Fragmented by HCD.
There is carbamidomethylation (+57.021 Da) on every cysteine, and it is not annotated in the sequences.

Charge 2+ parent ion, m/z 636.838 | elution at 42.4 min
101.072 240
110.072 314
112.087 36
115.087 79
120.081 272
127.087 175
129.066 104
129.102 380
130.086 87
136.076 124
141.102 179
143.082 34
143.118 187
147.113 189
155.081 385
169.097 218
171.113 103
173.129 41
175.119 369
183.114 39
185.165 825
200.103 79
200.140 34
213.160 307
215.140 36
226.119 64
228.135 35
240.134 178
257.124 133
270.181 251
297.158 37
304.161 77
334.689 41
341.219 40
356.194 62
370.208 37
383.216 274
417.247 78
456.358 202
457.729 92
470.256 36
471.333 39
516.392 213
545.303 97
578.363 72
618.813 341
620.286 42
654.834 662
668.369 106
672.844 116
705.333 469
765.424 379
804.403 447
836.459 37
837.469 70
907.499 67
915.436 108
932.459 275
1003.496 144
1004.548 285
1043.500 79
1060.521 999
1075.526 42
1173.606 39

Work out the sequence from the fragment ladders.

The precursor at m/z 636.838 with charge 2+ has a neutral mass of 1271.661 Da.

The y ladder begins at 19.018 (water plus a proton) and is read from the C-terminus:
y1 175.119: +156.101 = R
y2 304.161: +129.042 = E
y3 417.247: +113.086 = L/I
y4 545.303: +128.056 = Q
y5 705.333: +160.030 = C(+57.02)
y6 804.403: +99.070 = V
y7 932.459: +128.056 = Q
y8 1003.496: +71.037 = A
y9 1060.521: +57.025 = G
y10 1173.606: +113.085 = L/I
The last y ion falls 99.06 short of MH+, which corresponds to V

b series read N-terminus first; origin at a proton (1.007):
b2 213.160: +212.153 = a gap (could be L/I + V, in either order)
b3 270.181: +57.021 = G
b4 341.219: +71.038 = A

We match the spectrum to VLGAQVCQLER, calculated mass 1271.666 Da. Note that the steps do not separate L from I.

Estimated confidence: confident, 99%
Annotation:
mz,ion
175.119,y1
304.161,y2
417.247,y3
545.303,y4
705.333,y5
804.403,y6
932.459,y7
1003.496,y8
1060.521,y9
1173.606,y10
213.160,b2
270.181,b3
341.219,b4
915.436,y7-NH3
457.729,y7-H2O++
1043.500,y9-NH3
185.165,a2
129.066,int. GA
143.118,int. LG-CO
171.113,int. LG
200.103,int. AQ
200.140,int. QV-CO
228.135,int. QV
257.124,int. GAQ
356.194,int. GAQV
370.208,int. LGAQ
101.072,immonium Q
112.087,immonium R-NH3